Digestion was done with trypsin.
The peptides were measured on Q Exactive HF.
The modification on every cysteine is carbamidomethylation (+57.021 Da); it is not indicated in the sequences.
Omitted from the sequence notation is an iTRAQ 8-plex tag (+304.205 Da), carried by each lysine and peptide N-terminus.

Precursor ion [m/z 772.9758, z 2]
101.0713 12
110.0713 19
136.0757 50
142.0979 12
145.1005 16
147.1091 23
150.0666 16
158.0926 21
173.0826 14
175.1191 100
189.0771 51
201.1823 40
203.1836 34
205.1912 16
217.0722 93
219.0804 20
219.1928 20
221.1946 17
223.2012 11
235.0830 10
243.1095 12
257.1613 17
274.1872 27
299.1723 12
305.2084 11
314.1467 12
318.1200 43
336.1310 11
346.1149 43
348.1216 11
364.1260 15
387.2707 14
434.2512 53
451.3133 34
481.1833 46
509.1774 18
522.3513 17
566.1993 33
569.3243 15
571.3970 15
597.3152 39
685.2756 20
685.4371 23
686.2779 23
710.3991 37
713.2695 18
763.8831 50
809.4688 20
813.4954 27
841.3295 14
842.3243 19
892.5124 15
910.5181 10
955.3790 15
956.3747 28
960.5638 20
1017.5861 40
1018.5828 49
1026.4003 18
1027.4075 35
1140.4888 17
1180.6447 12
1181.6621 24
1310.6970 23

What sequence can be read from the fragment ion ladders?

The precursor m/z of 772.9758 at charge 2+ translates to a neutral mass of 1543.937 Da.

The b series is read from the N-terminus and starts from a proton (1.007):
b1 434.2512: +433.2439 = E with the terminal +304.21
b2 597.3152: +163.0640 = Y
b3 710.3991: +113.0839 = L/I
b4 809.4688: +99.0697 = V
b5 910.5181: +101.0493 = T
MH+ minus water minus the last b ion: 616.42 = a gap, not read here

These singly charged ions give only part of the sequence: EYLVT{616.42}. Each L may be isoleucine.

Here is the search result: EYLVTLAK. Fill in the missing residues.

The gap of 616.42 is LAK[iTRAQ8plex], calculated 616.422.
The whole peptide comes to 1543.944 Da, against 1543.937 measured.

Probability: 99%
Marked peaks: imm Y (136.08), intact tag (305.21), b1 (434.25), y1 (451.31), y2 (522.35), a2 (569.32), b2 (597.32), b3 (710.40), b4 (809.47), b5-H2O (892.51), b5 (910.52)